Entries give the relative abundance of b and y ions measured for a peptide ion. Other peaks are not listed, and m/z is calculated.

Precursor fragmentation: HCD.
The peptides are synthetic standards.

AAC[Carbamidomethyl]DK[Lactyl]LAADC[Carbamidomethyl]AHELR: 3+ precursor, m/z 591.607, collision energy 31
143.081 (88) "b2"
175.119 (100) "y1"
277.656 (17) "y4²⁺"
288.203 (48) "y2"
309.631 (2) "b5²⁺"
313.174 (12) "y5²⁺"
417.246 (21) "y3"
418.139 (5) "b4"
554.305 (43) "y4"
618.255 (1) "b5"
625.342 (16) "y5"
731.339 (2) "b6"
743.308 (8) "b13²⁺"
785.372 (5) "y6"
1155.557 (1) "y10"

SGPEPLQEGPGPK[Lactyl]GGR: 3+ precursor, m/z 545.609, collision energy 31
145.061 (10) "b2"
145.085 (2) "y3²⁺"
175.119 (49) "y1"
232.140 (4) "y2"
242.114 (19) "b3"
289.162 (49) "y3"
293.669 (65) "y5²⁺"
322.180 (15) "y6²⁺"
370.706 (100) "y7²⁺"
371.156 (41) "b4"
399.217 (30) "y8²⁺"
489.278 (18) "y4"
581.293 (12) "b6"
584.309 (1) "y11²⁺"
586.331 (62) "y5"
632.836 (18) "y12²⁺"
643.352 (59) "y6"
697.357 (3) "y13²⁺"
709.352 (12) "b7"
740.405 (59) "y7"
745.884 (2) "y14²⁺"
797.426 (43) "y8"
838.394 (3) "b8"
895.416 (8) "b9"
926.469 (20) "y9"
992.468 (1) "b10"
1049.490 (1) "b11"
1054.528 (7) "y10"
1167.612 (2) "y11"
1346.659 (2) "b13"

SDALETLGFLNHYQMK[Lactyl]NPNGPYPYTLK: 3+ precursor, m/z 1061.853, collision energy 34
147.113 (12) "y1"
203.066 (42) "b2"
260.197 (10) "y2"
274.103 (100) "b3"
361.245 (18) "y3"
387.187 (15) "b4"
524.308 (5) "y4"
617.278 (7) "b6"
621.361 (79) "y5"
784.424 (7) "y6"
881.477 (17) "y7"
938.498 (28) "y8"
1052.541 (8) "y9"
1149.594 (43) "y10"
1263.637 (14) "y11"
1463.753 (6) "y12"
1722.852 (7) "y14"

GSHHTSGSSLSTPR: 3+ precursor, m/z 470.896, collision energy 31
145.061 (8) "b2"
175.119 (31) "y1"
187.113 (1) "y3²⁺"
260.617 (2) "b5²⁺"
272.172 (17) "y2"
282.120 (2) "b3"
287.171 (1) "y5²⁺"
304.133 (3) "b6²⁺"
332.644 (5) "b7²⁺"
373.219 (14) "y3"
374.203 (3) "y7²⁺"
376.160 (5) "b8²⁺"
419.179 (11) "b4"
419.676 (5) "b9²⁺"
460.251 (100) "y4"
476.218 (2) "b10²⁺"
520.226 (5) "b5"
573.336 (15) "y5"
607.258 (8) "b6"
633.813 (3) "y12²⁺"
660.367 (9) "y6"
664.280 (7) "b7"
747.400 (3) "y7"
751.312 (4) "b8"
804.421 (2) "y8"
838.344 (5) "b9"
891.453 (5) "y9"

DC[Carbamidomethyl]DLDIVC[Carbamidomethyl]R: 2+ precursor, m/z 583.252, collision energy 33
175.119 (30) "y1"
276.065 (43) "b2"
335.150 (23) "y2"
388.210 (3) "y6²⁺"
391.092 (53) "b3"
434.218 (42) "y3"
504.176 (6) "b4"
547.302 (57) "y4"
619.203 (6) "b5"
662.329 (99) "y5"
775.413 (54) "y6"
890.440 (100) "y7"

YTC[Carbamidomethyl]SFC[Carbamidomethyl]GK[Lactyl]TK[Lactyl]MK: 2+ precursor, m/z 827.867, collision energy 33
147.113 (61) "y1"
265.118 (34) "b2"
278.153 (28) "y2"
478.269 (42) "y3"
579.317 (78) "y4"
779.433 (21) "y5"
836.455 (100) "y6"

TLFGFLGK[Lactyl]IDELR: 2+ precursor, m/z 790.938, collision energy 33
175.119 (12) "y1"
215.139 (32) "b2"
288.203 (13) "y2"
362.207 (3) "b3"
417.246 (17) "y3"
419.229 (6) "b4"
423.240 (2) "y6²⁺"
508.293 (2) "y8²⁺"
532.273 (14) "y4"
566.297 (2) "b5"
645.357 (20) "y5"
845.473 (16) "y6"
902.494 (100) "y7"
1015.578 (58) "y8"
1162.647 (17) "y9"
1219.668 (55) "y10"
1366.737 (40) "y11"